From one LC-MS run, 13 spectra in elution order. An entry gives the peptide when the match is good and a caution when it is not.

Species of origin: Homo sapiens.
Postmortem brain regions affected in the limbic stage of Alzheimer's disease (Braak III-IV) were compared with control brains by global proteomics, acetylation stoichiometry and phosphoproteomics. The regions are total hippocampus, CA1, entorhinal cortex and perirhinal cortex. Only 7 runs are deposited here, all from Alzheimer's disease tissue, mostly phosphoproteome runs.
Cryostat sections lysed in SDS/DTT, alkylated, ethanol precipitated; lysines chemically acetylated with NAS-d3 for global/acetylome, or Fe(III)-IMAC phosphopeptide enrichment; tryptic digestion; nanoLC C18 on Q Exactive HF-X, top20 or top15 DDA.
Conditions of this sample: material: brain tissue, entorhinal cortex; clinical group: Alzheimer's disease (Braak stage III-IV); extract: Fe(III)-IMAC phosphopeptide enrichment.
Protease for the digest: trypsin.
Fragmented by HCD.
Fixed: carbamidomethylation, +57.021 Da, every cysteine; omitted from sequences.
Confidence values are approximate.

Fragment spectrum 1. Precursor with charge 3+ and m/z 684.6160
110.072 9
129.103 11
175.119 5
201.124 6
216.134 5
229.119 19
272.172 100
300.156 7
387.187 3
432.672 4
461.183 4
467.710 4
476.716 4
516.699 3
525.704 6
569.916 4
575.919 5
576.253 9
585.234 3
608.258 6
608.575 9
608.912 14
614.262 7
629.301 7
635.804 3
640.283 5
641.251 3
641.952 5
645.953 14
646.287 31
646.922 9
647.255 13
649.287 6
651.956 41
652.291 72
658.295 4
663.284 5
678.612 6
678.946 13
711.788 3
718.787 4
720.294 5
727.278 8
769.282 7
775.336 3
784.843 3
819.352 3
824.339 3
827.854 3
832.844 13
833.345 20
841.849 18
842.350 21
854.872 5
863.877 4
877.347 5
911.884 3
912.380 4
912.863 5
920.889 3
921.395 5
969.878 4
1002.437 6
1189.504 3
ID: IDASKNEEDEGHSNSS[Phospho]PR [0.90]
Backbone bonds with an ion: 11 of 17
Labelled peaks:
110.072	H immonium
175.119	y1
201.124	a2
216.134	int. SK
229.119	b2
272.172	y2
300.156	b3
387.187	b4
432.672	y7++
461.183	y8++
476.716	y9-H3PO4++
516.699	y9-H2O++
525.704	y9++
608.575	y16+++
608.912	y16+++ isotope
629.301	y6-H3PO4
646.922	y17+++
647.255	y17+++ isotope
651.956	prec-H3PO4+++
652.291	prec-H3PO4+++ isotope
663.284	b12++
678.612	prec-H2O+++
678.946	prec-NH3+++
720.294	y13-H3PO4++
727.278	y6
769.282	y13++
827.854	y15-H3PO4++
841.849	b16-H3PO4++
842.350	b16-H3PO4++ isotope
920.889	y17-H3PO4++
921.395	y17-H3PO4++ isotope
969.878	y17++
1002.437	b9

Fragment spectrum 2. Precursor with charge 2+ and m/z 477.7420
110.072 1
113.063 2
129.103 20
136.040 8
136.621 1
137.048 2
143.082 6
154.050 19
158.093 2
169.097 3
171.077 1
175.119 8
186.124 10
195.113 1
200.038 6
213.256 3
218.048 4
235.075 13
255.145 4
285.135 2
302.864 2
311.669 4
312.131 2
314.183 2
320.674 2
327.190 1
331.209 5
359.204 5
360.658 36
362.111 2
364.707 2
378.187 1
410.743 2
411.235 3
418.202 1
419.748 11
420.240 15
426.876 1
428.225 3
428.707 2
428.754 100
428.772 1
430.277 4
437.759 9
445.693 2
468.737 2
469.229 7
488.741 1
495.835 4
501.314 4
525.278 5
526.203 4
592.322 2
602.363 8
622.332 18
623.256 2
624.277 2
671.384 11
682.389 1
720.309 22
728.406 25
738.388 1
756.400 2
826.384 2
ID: KGS[Phospho]TAVGVR [0.99]
Backbone bonds with an ion: 7 of 8
Labelled peaks:
158.093	y1-NH3
169.097	b2-NH3
175.119	y1
186.124	b2
255.145	b3-H3PO4
314.183	y3-NH3
331.209	y3
364.707	y8-H3PO4++
428.754	prec-H3PO4++
430.277	y4
468.737	prec-H2O++
469.229	prec-NH3++
501.314	y5
602.363	y6
624.277	b6
671.384	y7-H3PO4
682.389	b8-H3PO4
728.406	y8-H3PO4
826.384	y8

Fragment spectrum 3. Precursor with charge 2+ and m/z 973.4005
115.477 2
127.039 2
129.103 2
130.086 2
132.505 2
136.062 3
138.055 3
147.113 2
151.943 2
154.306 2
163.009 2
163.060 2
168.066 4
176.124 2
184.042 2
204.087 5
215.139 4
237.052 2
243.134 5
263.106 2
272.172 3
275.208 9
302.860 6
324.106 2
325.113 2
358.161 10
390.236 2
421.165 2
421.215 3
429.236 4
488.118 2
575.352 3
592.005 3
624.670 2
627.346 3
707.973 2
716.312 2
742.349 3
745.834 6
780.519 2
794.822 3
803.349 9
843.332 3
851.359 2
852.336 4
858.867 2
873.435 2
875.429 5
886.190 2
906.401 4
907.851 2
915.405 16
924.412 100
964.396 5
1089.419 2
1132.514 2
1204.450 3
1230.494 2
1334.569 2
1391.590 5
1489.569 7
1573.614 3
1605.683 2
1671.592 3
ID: IEDVGSDEEDDS[Phospho]GKDKK [0.99]
Backbone bonds with an ion: 10 of 16
Labelled peaks:
129.103	y1-H2O
130.086	y1-NH3
147.113	y1
215.139	a2
243.134	b2
275.208	y2
358.161	b3
390.236	y3
575.352	y5
716.312	b7
742.349	y6
745.834	y14-H3PO4++
794.822	y14++
803.349	y15-H3PO4++
843.332	y15-H2O++
851.359	b16-H3PO4++
852.336	y15++
907.851	y16-H2O++
924.412	prec-H3PO4++
964.396	prec-H2O++
1089.419	b10
1132.514	y10-H3PO4
1204.450	b11
1230.494	y10
1334.569	y12-H3PO4
1391.590	y13-H3PO4
1489.569	y13
1573.614	b15-H3PO4
1605.683	y15-H3PO4
1671.592	b15

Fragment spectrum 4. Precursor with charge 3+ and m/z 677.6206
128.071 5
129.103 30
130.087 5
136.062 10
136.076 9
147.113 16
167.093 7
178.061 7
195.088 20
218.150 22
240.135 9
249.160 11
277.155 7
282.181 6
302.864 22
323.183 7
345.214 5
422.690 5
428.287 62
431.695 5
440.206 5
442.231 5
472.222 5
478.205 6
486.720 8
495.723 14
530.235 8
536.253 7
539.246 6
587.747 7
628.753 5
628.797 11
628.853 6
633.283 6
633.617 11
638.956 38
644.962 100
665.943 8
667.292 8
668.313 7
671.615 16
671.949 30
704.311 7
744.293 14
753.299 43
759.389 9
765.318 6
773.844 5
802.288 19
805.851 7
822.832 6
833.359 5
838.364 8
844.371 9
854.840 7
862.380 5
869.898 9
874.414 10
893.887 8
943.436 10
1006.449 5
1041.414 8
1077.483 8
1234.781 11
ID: GHKHEDGTQS[Phospho]DSEDPLAK [0.99]
Backbone bonds with an ion: 10 of 17
Labelled peaks:
129.103	y1-H2O
130.087	y1-NH3
147.113	y1
167.093	a2
195.088	b2
218.150	y2
282.181	int. PLA
323.183	b3
422.690	b8-H2O++
428.287	y4
431.695	b8++
442.231	b4-H2O
472.222	y9-H3PO4++
486.720	b9-H2O++
495.723	b9++
530.235	b10-H3PO4++
536.253	y10-H3PO4++
587.747	b11-H3PO4++
644.962	prec-H3PO4+++
671.615	prec-H2O+++
671.949	prec-NH3+++
704.311	b6
753.299	b14-H3PO4++
759.389	y7
802.288	b14++
805.851	y15-H3PO4++
844.371	b8-H2O
854.840	y15++
862.380	b8
869.898	y16-H3PO4++
874.414	y8
893.887	b17-H3PO4++
943.436	y9-H3PO4
1041.414	y9

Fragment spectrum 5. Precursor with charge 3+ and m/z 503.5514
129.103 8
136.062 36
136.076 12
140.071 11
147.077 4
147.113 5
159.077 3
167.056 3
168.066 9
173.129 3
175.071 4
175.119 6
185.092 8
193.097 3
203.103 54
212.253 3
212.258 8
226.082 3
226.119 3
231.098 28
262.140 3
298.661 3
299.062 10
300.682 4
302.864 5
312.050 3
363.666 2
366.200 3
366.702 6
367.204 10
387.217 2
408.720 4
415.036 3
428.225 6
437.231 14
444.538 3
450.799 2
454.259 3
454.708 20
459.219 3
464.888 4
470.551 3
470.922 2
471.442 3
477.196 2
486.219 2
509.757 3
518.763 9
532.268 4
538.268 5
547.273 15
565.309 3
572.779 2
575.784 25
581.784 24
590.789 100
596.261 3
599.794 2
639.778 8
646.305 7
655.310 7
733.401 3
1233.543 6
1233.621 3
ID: TESGYGSES[Phospho]SLRR [0.50] or TESGYGSESS[Phospho]LRR [0.45] or TESGYGS[Phospho]ESSLRR [0.05]
Labelled peaks for the first candidate:
136.076	Y immonium
175.119	y1
203.103	a2
231.098	b2
300.682	y5-H3PO4++
408.720	y7-H3PO4++
437.231	y8-H3PO4++
486.219	y8++
518.763	y9-H3PO4++
547.273	y10-H3PO4++
590.789	y11-H3PO4++
596.261	y10++
639.778	y11++
655.310	y12-H3PO4++

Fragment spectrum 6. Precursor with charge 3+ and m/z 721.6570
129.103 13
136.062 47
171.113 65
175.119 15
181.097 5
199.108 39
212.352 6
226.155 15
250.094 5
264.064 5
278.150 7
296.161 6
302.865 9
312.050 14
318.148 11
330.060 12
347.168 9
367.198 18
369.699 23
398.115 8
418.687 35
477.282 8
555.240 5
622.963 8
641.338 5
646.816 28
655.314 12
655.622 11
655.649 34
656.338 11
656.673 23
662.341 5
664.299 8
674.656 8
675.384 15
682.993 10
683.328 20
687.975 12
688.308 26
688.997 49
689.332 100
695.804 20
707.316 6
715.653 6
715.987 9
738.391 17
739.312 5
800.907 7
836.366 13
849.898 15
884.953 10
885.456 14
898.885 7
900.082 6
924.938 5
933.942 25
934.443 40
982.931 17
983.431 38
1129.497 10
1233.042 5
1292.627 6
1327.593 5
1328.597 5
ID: TPPAPKT[Phospho]PPSSGEPPKS[Phospho]GDR [0.90]
Backbone bonds with an ion: 10 of 19
Labelled peaks:
171.113	a2
175.119	y1
181.097	b2-H2O
199.108	b2
226.155	int. PK
278.150	b3-H2O
296.161	b3
347.168	y3
367.198	b4
369.699	y7-H3PO4++
418.687	y7++
555.240	y10++
641.338	y6-H3PO4
646.816	y13-H3PO4++
655.622	y18+++
664.299	b13++
675.384	b7-H3PO4
687.975	y19+++
688.308	int. PKT[Phospho]PPS
688.997	prec-H3PO4+++
689.332	prec-H3PO4+++ isotope
695.804	y13++
715.653	prec-H2O+++
715.987	prec-NH3+++
738.391	y7-H3PO4
739.312	y6
836.366	y7
849.898	y16-H3PO4++
898.885	y16++
933.942	y18-H3PO4++
934.443	y18-H3PO4++ isotope
982.931	y18++
983.431	y18++ isotope
1292.627	y13-H3PO4
1327.593	b13
1328.597	b13 isotope

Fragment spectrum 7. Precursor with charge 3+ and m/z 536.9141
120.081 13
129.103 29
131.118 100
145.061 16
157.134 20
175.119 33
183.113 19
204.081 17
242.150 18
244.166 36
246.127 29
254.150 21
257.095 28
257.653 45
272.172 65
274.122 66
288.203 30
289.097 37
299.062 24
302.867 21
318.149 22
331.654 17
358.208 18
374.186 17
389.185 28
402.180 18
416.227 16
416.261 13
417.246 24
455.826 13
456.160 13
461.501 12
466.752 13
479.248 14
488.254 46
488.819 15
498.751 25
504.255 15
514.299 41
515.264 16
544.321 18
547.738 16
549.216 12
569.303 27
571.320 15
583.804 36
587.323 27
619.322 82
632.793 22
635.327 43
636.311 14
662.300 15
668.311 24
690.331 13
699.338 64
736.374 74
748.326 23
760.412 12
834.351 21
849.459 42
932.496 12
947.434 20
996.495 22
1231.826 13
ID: LCAGIM[Oxidation]ITAS[Phospho]HNPK [0.98]
Backbone bonds with an ion: 9 of 13
Labelled peaks:
129.103	y1-H2O
242.150	int. AGI
244.166	y2
246.127	a2
274.122	b2
289.097	int. CAG
318.149	int. GIM[Oxidation]
358.208	y3
374.186	a4
389.185	int. AGIM[Oxidation]
402.180	b4
498.751	y9-H3PO4++
504.255	prec-H3PO4+++
515.264	b5
547.738	y9++
583.804	y11-H3PO4++
619.322	y12-H3PO4++
632.793	y11++
635.327	y6-H3PO4
636.311	y12-CH4SO++
662.300	b6
668.311	y12++
699.338	y13-H3PO4++
736.374	y7-H3PO4
748.326	y13++
834.351	y7
849.459	y8-H3PO4
947.434	y8
996.495	y9-H3PO4

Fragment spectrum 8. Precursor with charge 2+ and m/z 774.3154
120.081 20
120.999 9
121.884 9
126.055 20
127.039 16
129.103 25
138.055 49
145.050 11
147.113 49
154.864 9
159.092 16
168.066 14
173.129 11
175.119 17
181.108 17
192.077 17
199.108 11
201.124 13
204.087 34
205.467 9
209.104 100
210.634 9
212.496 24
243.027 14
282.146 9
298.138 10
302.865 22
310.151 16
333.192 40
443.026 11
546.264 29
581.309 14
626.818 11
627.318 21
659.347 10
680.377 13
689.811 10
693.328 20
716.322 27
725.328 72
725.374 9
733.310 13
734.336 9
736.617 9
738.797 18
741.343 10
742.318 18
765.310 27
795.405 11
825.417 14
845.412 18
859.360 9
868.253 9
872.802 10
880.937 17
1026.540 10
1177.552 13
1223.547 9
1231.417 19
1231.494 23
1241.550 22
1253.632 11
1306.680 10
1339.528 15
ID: AHTM[Oxidation]T[Phospho]DDVTFWK [0.98]
Backbone bonds with an ion: 8 of 11
Labelled peaks:
120.081	F immonium
129.103	y1-H2O
147.113	y1
159.092	W immonium
181.108	a2
209.104	b2
310.151	b3
333.192	y2
581.309	y4
680.377	y5
689.811	y11-H3PO4++
725.328	prec-H3PO4++
738.797	y11++
742.318	prec-CH4SO++
765.310	prec-H2O++
795.405	y6
868.253	b7
1241.550	y10-H3PO4
1339.528	y10

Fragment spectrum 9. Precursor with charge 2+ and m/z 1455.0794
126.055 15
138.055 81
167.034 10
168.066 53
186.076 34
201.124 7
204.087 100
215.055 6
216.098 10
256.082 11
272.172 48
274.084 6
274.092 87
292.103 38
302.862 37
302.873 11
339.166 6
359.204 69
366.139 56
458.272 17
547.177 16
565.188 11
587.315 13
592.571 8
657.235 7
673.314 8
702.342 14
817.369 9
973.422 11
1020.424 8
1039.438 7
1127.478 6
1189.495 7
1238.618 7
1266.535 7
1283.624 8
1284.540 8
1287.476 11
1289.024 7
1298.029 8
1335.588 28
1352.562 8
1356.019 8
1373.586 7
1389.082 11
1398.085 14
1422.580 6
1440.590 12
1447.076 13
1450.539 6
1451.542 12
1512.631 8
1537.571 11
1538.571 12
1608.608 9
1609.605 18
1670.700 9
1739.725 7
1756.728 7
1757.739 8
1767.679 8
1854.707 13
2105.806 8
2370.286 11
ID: SISQSSTDSYSSAASYTDS[Phospho]SDDEVSPR [0.55] or SISQSSTDSYSSAASYTDSS[Phospho]DDEVSPR [0.30]
Labelled peaks for the first candidate:
201.124	b2
272.172	y2
359.204	y3
458.272	y4
587.315	y5
673.314	b7-H2O
702.342	y6
817.369	y7
973.422	y9-H3PO4
1189.495	y11-H3PO4
1287.476	y11
1352.562	y12-H3PO4
1450.539	y12
1537.571	y13
1538.571	y13 isotope
1608.608	y14

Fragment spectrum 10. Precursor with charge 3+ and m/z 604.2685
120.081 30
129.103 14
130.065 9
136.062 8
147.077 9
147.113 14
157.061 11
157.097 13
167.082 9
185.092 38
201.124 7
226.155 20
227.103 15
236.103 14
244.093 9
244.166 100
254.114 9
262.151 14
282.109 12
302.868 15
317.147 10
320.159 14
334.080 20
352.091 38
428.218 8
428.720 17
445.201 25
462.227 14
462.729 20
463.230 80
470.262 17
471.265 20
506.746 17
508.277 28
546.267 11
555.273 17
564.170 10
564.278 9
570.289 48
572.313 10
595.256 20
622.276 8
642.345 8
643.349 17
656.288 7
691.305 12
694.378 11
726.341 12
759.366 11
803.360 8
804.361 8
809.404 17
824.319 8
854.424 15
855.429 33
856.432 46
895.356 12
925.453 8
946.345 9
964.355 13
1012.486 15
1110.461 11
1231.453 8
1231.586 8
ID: SSSPAPEFLASS[Phospho]PPDNK [0.90] or SSSPAPEFLAS[Phospho]SPPDNK [0.10]
Backbone bonds with an ion: 7 of 16
Labelled peaks for the first candidate:
120.081	F immonium
129.103	y1-H2O
147.077	a2
147.113	y1
157.061	b2-H2O
244.093	b3-H2O
320.159	y6-H3PO4++
570.289	y5
656.288	b7
691.305	y12++
726.341	y7-H3PO4
803.360	b8
804.361	b8 isotope
824.319	y7
895.356	y8

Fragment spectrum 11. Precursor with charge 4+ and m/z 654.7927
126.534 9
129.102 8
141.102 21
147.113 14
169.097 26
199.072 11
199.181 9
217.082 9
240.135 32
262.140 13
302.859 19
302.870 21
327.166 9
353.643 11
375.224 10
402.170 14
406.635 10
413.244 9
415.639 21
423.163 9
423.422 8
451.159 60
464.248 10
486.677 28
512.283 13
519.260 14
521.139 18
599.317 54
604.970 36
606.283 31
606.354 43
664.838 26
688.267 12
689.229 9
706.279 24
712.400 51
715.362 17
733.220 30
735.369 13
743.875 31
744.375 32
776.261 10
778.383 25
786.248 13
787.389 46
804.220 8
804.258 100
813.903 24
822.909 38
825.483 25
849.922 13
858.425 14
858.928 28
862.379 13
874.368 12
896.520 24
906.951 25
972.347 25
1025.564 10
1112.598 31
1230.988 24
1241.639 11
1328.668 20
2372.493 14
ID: DTHS[Phospho]PDAPAASGTSESEALISHLDK [0.95]
Backbone bonds with an ion: 21 of 24
Labelled peaks:
129.102	y1-H2O
141.102	int. AP-CO
147.113	y1
169.097	int. AP
199.072	b2-H2O
217.082	b2
240.135	int. APA
262.140	y2
327.166	int. PAAS
353.643	b7-H3PO4++
375.224	y3
402.170	b8-H3PO4++
413.244	y7++
423.163	b4-H3PO4
451.159	b8++
486.677	b9++
512.283	y4
521.139	b4
599.317	y5
604.970	y18+++
664.838	y12++
688.267	b14++
706.279	b7-H3PO4
712.400	y6
715.362	y13++
733.220	b6
743.875	y14++
744.375	y14++ isotope
776.261	a7
778.383	y15-H2O++
786.248	b7-H2O
787.389	y15++
804.258	b7
813.903	y16-H2O++
822.909	y16++
825.483	y7
858.425	y17++
858.928	y17++ isotope
874.368	b9-H3PO4
896.520	y8
906.951	y18++
972.347	b9
1025.564	y9
1112.598	y10
1241.639	y11
1328.668	y12

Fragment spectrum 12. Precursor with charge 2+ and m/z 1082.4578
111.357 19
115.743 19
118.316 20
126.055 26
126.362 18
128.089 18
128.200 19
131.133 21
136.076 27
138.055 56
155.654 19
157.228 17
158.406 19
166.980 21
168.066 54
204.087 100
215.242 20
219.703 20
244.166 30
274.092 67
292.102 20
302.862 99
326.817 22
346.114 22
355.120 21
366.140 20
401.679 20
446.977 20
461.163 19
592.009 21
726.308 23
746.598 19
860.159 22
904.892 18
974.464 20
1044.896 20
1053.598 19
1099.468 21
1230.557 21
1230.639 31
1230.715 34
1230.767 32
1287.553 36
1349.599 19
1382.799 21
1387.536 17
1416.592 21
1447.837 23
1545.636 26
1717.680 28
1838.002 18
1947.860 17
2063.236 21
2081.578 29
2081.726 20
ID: FGLEGDEESTMLEESVS[Phospho]PK [0.80] or FGLEGDEESTMLEES[Phospho]VSPK [0.10]
Labelled peaks for the first candidate:
244.166	y2
726.308	y6
1099.468	y9
1287.553	y11
1416.592	y12
1545.636	y13
1717.680	y15

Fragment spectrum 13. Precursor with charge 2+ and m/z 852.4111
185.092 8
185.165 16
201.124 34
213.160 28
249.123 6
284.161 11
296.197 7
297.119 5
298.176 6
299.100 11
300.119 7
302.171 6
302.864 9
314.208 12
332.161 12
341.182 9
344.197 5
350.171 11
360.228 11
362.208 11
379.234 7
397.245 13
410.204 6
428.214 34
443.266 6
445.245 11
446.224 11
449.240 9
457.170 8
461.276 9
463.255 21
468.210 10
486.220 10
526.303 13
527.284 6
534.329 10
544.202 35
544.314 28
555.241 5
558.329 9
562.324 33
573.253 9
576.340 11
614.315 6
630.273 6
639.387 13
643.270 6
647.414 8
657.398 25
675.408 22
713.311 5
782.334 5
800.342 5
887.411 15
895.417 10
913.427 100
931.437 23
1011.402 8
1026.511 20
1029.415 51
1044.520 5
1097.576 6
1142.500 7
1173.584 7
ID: VLTTFLPDSSVSGTS[Phospho]L [0.95]
Backbone bonds with an ion: 8 of 15
Labelled peaks:
185.165	a2
201.124	y2-H3PO4
213.160	b2
249.123	int. TF
296.197	b3-H2O
299.100	y2
300.119	int. PDS
302.171	y3-H3PO4
314.208	b3
332.161	int. TTF-H2O
344.197	int. TFL-H2O
350.171	int. TTF
362.208	int. TFL
397.245	b4-H2O
446.224	y5-H3PO4
457.170	y4
463.255	int. LTTF
486.220	int. PDSSV
534.329	a5
544.202	y5
544.314	b5-H2O
562.324	b5
573.253	int. PDSSVS
643.270	y6
647.414	a6
657.398	b6-H2O
675.408	b6
931.437	y10-H3PO4
1011.402	y10-H2O
1029.415	y10
1044.520	y11-H3PO4
1142.500	y11